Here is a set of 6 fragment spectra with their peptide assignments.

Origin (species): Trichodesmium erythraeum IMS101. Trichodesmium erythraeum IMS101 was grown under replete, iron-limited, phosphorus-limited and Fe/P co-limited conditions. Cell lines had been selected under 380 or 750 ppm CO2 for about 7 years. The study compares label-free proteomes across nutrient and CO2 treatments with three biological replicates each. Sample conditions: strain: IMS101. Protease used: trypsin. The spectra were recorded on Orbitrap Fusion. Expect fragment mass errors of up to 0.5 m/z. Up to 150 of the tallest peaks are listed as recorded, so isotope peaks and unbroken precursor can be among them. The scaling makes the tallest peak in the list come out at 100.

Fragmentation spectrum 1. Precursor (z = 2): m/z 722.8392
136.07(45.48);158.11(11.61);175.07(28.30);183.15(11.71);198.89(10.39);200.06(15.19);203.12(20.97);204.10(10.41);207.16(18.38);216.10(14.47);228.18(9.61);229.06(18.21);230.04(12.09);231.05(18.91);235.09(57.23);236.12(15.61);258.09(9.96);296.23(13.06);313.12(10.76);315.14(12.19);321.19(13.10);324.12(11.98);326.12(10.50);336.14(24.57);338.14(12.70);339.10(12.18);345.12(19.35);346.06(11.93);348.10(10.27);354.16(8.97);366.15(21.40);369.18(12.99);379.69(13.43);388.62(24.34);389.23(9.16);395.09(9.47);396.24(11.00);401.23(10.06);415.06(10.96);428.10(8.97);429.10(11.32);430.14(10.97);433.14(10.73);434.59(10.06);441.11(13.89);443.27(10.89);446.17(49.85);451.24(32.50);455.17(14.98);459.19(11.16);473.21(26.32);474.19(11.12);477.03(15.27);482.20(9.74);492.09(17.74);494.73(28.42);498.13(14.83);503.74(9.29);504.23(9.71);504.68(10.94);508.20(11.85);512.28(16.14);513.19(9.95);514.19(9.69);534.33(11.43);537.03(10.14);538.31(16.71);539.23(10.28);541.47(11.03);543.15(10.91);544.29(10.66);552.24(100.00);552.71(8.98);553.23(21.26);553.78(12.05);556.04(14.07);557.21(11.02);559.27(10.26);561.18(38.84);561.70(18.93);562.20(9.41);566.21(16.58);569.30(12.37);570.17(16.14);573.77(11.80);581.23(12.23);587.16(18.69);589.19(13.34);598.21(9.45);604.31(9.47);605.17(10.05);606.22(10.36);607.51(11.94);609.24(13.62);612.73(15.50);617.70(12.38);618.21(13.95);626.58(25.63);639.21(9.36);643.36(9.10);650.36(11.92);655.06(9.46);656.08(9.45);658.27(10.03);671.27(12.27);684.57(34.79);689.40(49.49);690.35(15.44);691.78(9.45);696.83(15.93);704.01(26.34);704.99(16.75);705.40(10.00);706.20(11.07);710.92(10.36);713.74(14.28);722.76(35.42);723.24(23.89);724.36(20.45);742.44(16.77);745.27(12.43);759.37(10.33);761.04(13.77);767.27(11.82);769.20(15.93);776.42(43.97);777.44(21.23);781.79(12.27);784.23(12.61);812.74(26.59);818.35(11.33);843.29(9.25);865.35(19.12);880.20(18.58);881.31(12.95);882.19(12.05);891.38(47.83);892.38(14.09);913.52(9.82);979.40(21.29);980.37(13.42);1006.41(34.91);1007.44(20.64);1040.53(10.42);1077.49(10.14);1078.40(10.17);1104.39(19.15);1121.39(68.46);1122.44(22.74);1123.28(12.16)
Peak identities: y1 at 175.07 | y2 at 338.14 | y3 at 451.24 | y4 at 552.24 | y5 at 689.40 | y6 at 776.42 | y7 at 891.38 | y7(2+) at 446.17 | y8 at 1006.41 | y9 at 1121.39 | y9(2+) at 561.18 | b3 at 324.12 | a2 at 183.15 | a3 at 296.23 | precursor-H2O(2+) at 713.74 | imm(Y) at 136.07 | y5 iso1 at 690.35 | y6 iso1 at 777.44 | y7 iso1 at 892.38 | y8 iso1 at 1007.44 | y9 iso1 at 1122.44
Match: (-17.03)-QVIDDDSHTLYR
Estimated confidence: firm
Intensity explained: 28%; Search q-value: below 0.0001; Precursor neutral mass: 1443.664 Da

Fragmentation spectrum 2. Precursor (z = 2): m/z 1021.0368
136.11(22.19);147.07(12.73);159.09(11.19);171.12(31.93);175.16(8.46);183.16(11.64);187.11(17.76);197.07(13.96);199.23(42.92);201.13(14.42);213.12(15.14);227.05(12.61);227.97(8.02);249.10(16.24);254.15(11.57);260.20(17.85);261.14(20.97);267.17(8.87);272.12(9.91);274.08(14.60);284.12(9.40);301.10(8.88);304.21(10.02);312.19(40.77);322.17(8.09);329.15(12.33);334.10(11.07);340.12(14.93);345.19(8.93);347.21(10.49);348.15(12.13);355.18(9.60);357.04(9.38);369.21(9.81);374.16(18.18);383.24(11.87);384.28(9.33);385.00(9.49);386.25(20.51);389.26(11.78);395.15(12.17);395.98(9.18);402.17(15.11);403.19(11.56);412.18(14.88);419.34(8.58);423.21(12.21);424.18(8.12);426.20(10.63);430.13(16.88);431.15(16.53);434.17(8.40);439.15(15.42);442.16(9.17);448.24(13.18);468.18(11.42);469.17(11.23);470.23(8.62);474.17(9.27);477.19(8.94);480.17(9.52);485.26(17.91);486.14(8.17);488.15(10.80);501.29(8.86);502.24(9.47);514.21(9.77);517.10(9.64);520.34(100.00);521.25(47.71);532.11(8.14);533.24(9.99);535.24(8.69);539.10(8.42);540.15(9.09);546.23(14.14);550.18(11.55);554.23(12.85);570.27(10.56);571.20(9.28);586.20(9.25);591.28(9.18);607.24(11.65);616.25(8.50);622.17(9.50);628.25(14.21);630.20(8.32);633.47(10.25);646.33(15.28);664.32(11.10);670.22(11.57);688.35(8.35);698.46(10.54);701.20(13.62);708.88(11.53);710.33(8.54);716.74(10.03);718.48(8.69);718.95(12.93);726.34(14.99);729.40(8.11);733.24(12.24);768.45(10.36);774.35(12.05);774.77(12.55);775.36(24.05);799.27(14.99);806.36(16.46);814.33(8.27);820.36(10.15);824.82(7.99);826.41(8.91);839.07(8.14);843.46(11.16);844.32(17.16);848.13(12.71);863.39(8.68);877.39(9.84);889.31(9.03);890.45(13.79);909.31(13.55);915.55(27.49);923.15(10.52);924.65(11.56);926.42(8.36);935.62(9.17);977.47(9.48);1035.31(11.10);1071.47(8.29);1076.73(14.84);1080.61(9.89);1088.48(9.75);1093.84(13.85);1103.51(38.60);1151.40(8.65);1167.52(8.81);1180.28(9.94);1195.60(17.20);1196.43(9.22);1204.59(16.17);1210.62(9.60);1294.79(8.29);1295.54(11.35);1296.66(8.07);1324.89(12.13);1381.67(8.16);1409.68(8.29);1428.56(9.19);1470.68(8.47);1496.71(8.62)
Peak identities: y1 at 147.07 | y2 at 260.20 | y3 at 423.21 | y4 at 520.34 | y9 at 1080.61 | y10 at 1195.60 | b2 at 199.23 | b3 at 312.19 | b4 at 383.24 | b5 at 546.23 | b8-H2O at 729.40 | a2 at 171.12 | y5 or b6 at 633.47 | imm(Y) at 136.11 | y10 iso1 at 1196.43
Match: VVLAYSGGVDTSVC(+57.02)IPYLK
Estimated confidence: firm
Intensity explained: 18%; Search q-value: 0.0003; Precursor neutral mass: 2040.059 Da

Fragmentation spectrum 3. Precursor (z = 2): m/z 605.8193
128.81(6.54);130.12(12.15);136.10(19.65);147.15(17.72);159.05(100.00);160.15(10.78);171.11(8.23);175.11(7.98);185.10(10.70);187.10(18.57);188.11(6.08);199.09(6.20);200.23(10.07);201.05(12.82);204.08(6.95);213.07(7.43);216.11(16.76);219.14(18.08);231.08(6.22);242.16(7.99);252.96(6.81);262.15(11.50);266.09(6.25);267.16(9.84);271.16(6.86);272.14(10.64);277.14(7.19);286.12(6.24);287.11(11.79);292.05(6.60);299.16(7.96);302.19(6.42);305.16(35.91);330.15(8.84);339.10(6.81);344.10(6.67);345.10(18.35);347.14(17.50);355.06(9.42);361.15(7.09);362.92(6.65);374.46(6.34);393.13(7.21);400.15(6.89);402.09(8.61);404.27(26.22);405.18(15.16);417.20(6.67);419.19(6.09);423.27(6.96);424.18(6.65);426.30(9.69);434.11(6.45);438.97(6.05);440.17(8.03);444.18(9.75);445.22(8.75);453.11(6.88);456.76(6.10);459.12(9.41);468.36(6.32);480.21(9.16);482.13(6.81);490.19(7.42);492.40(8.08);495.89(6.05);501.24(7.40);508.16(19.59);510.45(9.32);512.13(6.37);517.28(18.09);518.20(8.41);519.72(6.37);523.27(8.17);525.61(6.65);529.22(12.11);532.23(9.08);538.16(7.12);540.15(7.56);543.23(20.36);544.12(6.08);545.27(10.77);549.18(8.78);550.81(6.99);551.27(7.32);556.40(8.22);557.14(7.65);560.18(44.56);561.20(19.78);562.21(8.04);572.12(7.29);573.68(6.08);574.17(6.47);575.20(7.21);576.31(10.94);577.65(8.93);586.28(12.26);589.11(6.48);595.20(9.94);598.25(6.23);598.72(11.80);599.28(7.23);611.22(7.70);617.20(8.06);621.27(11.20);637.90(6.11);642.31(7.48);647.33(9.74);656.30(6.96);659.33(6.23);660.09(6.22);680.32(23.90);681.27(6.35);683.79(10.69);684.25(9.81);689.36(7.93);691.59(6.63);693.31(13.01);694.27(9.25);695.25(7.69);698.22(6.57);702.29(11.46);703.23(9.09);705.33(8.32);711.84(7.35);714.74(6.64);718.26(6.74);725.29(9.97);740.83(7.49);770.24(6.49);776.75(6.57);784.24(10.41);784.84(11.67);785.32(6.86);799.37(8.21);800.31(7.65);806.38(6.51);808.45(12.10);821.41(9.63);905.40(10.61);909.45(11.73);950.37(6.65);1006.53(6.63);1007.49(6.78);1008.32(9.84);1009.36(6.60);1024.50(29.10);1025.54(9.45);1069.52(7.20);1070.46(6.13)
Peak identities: y1 at 147.15 | y2 at 204.08 | y3 at 305.16 | y4 at 404.27 | y5 at 517.28 | y6 at 680.32 | y7 at 808.45 | y8 at 909.45 | y9 at 1024.50 | b2 at 187.10 | b3 at 302.19 | y1-NH3 at 130.12 | y9-H2O at 1006.53 | a2 at 159.05 | imm(Y) at 136.10 | y5 iso1 at 518.20 | y6 iso1 at 681.27 | y9 iso1 at 1025.54
Match: SVDTQYLVTGK
Estimated confidence: firm
Intensity explained: 24%; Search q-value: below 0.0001; Precursor neutral mass: 1209.624 Da

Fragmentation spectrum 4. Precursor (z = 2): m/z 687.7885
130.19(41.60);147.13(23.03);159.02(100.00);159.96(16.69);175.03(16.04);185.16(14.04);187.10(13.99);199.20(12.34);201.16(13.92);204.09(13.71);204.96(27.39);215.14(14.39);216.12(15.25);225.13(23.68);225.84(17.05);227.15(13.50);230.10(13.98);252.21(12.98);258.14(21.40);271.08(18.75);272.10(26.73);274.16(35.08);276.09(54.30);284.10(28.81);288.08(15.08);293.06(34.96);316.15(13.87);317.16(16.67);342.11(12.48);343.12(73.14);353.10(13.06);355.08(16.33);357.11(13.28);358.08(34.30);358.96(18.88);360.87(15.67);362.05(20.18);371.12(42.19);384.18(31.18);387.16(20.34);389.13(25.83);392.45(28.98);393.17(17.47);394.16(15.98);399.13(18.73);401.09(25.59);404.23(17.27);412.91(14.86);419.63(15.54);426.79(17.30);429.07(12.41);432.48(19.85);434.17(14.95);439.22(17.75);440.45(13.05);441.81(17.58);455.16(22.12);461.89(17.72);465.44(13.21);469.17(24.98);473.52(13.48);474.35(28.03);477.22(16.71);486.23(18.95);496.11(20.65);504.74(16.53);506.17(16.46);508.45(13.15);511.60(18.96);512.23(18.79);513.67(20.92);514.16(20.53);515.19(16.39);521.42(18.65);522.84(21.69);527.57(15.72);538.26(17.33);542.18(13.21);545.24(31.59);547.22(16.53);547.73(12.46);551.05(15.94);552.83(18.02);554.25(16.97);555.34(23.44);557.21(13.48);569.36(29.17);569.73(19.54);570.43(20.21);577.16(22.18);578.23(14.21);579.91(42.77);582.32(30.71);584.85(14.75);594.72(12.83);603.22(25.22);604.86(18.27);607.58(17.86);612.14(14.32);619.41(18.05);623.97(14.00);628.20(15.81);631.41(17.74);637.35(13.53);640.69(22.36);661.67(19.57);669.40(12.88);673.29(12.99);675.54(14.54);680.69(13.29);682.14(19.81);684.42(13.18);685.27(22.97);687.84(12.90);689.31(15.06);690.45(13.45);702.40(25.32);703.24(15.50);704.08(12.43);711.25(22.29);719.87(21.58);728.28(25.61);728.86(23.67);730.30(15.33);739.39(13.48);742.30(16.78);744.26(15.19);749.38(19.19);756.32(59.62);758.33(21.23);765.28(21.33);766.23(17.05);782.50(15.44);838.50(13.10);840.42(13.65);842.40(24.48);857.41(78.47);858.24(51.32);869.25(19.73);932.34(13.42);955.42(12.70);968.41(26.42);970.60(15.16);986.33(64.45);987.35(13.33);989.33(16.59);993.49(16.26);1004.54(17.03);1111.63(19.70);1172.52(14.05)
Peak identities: y1 at 147.13 | y2 at 276.09 | y6 at 756.32 | y7 at 857.41 | y8 at 986.33 | y9 at 1172.52 | b3 at 389.13 | y2-H2O at 258.14 | y3-H2O at 387.16 | b3-H2O at 371.12 | a2 at 175.03 | imm(W) at 159.02 | y7 iso1 at 858.24 | y8 iso1 at 987.35
Match: DSWETSTYEEK
Estimated confidence: firm
Intensity explained: 18%; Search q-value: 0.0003; Precursor neutral mass: 1373.562 Da

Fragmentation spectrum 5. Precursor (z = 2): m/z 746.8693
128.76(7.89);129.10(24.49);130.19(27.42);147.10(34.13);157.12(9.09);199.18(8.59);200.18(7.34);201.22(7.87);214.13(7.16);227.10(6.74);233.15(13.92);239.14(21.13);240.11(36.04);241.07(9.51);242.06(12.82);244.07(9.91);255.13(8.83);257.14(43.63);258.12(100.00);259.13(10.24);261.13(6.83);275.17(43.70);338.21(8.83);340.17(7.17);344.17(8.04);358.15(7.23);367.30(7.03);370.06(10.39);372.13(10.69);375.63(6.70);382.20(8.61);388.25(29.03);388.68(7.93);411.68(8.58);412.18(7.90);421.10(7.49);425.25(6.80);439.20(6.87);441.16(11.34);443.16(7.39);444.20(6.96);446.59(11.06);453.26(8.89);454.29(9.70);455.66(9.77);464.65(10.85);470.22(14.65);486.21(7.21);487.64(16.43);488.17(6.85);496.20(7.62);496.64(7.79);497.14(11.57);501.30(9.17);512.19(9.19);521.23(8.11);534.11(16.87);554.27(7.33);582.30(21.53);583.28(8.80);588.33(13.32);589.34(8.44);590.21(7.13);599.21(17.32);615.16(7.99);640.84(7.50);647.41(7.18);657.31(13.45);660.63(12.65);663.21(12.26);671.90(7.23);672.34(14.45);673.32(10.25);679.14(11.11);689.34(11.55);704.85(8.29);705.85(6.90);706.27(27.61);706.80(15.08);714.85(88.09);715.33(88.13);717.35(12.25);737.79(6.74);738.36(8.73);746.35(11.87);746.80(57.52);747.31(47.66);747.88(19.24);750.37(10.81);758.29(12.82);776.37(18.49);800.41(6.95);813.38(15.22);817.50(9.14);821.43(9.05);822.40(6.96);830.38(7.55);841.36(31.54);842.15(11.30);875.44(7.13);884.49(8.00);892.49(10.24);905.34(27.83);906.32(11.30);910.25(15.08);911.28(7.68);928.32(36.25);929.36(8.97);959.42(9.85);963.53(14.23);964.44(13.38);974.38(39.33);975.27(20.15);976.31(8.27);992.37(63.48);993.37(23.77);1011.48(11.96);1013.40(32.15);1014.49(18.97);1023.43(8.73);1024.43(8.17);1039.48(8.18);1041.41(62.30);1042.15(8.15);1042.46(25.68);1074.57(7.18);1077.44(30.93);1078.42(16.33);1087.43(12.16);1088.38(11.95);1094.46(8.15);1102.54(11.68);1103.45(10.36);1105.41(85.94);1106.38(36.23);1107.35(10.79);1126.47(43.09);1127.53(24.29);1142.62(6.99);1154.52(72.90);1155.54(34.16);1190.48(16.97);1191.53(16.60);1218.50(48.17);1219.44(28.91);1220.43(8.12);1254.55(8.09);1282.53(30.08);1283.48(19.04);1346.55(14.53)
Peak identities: y1 at 147.10 | y2 at 275.17 | y3 at 388.25 | y4 at 501.30 | y5 at 588.33 | y6 at 717.35 | y7 at 830.38 | y8 at 959.42 | y9 at 1074.57 | y11(2+) at 689.34 | b4 at 534.11 | b5 at 663.21 | b6 at 776.37 | b6(2+) at 388.68 | b7 at 905.34 | b8 at 992.37 | b9 at 1105.41 | b10 at 1218.50 | b11 at 1346.55 | y1-H2O at 129.10 | y2-H2O at 257.14 | y2-NH3 at 258.12 | b2-NH3 at 255.13 | b6-H2O at 758.29 | b8-H2O at 974.38 | b9-H2O at 1087.43 | a2 at 244.07 | precursor-H2O(2+) at 737.79 | b7 iso1 at 906.32 | b8-H2O iso1 at 975.27 | b8 iso1 at 993.37 | b9 iso1 at 1106.38 | b10 iso1 at 1219.44
Match: DRM(+15.99)DELESLIQK
Estimated confidence: firm
Intensity explained: 32%; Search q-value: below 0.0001; Precursor neutral mass: 1491.724 Da

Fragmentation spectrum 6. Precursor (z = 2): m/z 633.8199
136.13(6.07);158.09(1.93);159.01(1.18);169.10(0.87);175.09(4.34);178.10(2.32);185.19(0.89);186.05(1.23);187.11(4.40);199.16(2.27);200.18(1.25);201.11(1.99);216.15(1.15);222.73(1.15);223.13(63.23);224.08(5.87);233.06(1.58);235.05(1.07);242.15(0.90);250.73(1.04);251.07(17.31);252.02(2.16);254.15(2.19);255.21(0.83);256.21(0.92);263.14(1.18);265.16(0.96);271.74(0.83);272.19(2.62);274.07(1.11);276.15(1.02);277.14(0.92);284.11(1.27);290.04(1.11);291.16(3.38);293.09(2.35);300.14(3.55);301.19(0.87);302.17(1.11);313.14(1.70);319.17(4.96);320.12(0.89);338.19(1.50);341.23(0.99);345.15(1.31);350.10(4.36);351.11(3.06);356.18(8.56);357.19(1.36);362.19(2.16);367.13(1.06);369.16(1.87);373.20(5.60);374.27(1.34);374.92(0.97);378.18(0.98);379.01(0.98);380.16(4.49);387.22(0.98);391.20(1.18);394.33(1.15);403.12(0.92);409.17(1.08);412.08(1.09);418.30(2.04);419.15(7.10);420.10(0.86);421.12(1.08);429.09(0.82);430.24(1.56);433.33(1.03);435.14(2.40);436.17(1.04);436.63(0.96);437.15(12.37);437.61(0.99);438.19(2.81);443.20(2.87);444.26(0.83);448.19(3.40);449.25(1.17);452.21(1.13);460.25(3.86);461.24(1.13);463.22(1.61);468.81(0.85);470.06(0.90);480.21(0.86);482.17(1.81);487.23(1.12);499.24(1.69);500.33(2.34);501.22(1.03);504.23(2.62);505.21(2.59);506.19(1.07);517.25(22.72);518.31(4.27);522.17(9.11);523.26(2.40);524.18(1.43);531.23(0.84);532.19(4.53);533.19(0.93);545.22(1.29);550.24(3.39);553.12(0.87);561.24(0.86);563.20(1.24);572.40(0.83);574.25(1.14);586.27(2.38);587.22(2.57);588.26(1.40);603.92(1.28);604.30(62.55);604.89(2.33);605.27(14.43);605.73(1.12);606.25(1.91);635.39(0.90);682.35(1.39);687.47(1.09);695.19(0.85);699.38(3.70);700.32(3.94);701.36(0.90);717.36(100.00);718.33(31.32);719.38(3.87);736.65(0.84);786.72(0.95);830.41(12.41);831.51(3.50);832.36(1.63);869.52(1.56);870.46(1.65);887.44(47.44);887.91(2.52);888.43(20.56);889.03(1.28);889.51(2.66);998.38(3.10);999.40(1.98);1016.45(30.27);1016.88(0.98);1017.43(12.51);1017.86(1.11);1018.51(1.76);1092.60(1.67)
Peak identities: y1 at 175.09 | y3 at 373.20 | y4 at 460.25 | y5 at 517.25 | y6 at 604.30 | y7 at 717.36 | y8 at 830.41 | y9 at 887.44 | y10 at 1016.45 | b2 at 251.07 | b3 at 380.16 | b4 at 437.15 | b5 at 550.24 | y3-NH3 at 356.18 | y4-NH3 at 443.20 | y6-H2O at 586.27 | y6-NH3 at 587.22 | y7-H2O at 699.38 | y7-NH3 at 700.32 | b3-H2O at 362.19 | b4-H2O at 419.15 | b5-H2O at 532.19 | a2 at 223.13 | a5 at 522.17 | imm(Y) at 136.13 | y3-NH3 iso1 at 357.19 | y3 iso1 at 374.27 | b4-H2O iso1 at 420.10 | y4-NH3 iso1 at 444.26 | y4 iso1 at 461.24 | y5 iso1 at 518.31 | b5-H2O iso1 at 533.19 | y7-NH3 iso1 at 701.36 | y7 iso1 at 718.33 | y8 iso1 at 831.51
Match: SYEGIISGSPTR
Estimated confidence: firm
Intensity explained: 68%; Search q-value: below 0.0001; Precursor neutral mass: 1265.625 Da